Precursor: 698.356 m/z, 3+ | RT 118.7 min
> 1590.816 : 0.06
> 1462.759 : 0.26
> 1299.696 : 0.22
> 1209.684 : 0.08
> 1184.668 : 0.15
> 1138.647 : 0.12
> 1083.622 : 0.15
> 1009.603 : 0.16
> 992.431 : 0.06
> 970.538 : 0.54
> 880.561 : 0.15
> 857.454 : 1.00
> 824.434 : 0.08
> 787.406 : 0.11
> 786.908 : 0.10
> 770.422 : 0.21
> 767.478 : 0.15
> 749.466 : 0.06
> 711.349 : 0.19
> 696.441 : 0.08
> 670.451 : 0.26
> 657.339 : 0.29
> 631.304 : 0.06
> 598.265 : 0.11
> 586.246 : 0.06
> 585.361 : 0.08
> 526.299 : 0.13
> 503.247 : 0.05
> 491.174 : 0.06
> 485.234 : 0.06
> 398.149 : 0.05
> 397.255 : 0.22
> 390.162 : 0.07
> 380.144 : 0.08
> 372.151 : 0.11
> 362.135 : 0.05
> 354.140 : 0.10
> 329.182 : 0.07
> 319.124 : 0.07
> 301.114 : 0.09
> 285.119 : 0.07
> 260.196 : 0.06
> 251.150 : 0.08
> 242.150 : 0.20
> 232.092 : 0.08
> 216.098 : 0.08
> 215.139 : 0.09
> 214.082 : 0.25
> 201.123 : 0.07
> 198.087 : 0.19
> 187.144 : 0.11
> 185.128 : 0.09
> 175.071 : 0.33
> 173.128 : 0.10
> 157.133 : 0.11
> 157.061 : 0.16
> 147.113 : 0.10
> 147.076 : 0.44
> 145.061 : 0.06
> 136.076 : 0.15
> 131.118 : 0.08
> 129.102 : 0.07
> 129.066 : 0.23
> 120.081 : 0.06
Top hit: SSGSALQYDTLISLMEHLK
Probability: 0.99
Runners-up: none
Theoretical neutral mass: 2092.0511 Da; Share of listed intensity explained: 77%; Bonds covered: 17 of 18; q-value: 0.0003; Observed mass: 2092.046 Da; Residues whose order the peaks leave open: none
Explained peaks:
y1-H2O: 129.102
immonium Y: 136.076
int SG: 145.061
a2: 147.076
y1: 147.113
b2-H2O: 157.061
int AL-CO: 157.133
int IS-CO: 173.128
b2: 175.071
int AL: 185.128
int TL-CO: 187.144
int GSA-H2O: 198.087
int IS: 201.123
b3-H2O: 214.082
int TL: 215.139
int GSA: 216.098
b3: 232.092
int LQ: 242.150
int HL: 251.150
y2: 260.196
b4-H2O: 301.114
b4: 319.124
int GSAL: 329.182
int YDT-H2O: 362.135
b5-H2O: 372.151
int YDT: 380.144
b5: 390.162
y3: 397.255
int MEH: 398.149
b6-H2O: 485.234
b6: 503.247
y4: 526.299
b7: 631.304
y5: 657.339
y6: 770.422
y13-H2O^2: 786.908
y13-NH3^2: 787.406
y7: 857.454
y8: 970.538
b10-H2O: 992.431
y9: 1083.622
y10: 1184.668
y11: 1299.696
y12: 1462.759
y13: 1590.816

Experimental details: Cleavage enzyme: trypsin. Spectra from Orbitrap Exploris 480, fragmentation method HCD.